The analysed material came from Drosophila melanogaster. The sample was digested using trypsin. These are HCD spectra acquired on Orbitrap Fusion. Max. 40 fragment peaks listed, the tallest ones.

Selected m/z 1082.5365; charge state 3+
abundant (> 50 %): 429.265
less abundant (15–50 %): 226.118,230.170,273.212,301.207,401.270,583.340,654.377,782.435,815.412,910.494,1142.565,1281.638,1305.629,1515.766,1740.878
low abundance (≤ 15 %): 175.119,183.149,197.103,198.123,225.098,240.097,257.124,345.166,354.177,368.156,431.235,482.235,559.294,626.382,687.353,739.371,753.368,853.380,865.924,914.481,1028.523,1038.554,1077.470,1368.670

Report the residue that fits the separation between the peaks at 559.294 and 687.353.
The spacing comes out at 128.059. That corresponds to glutamine (Q), residue mass 128.059.

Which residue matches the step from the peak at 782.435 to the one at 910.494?
The observed gap, 128.059, agrees with the residue mass of glutamine (Q), 128.059.

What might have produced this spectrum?
(+229.16)-AQPGAQQQQDSHPQPIYNNVQQQQQR - 99%

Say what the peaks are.
175.119,y1
197.103,int SH-CO
198.123,int QP-CO
225.098,int SH
226.118,int QP
230.170,cleaved tag
257.124,int QQ
273.212,a1
301.207,b1
354.177,int QPGA
401.270,a2
429.265,b2
431.235,y3
482.235,int PGAQQ
559.294,y4
583.340,b4
626.382,a5
654.377,b5
687.353,y5
753.368,b12++
782.435,b6
815.412,y6
865.924,b14++
910.494,b7
914.481,y7
1028.523,y8
1038.554,b8
1142.565,y9
1281.638,b10
1305.629,y10
1368.670,b11
1515.766,y12
1740.878,y14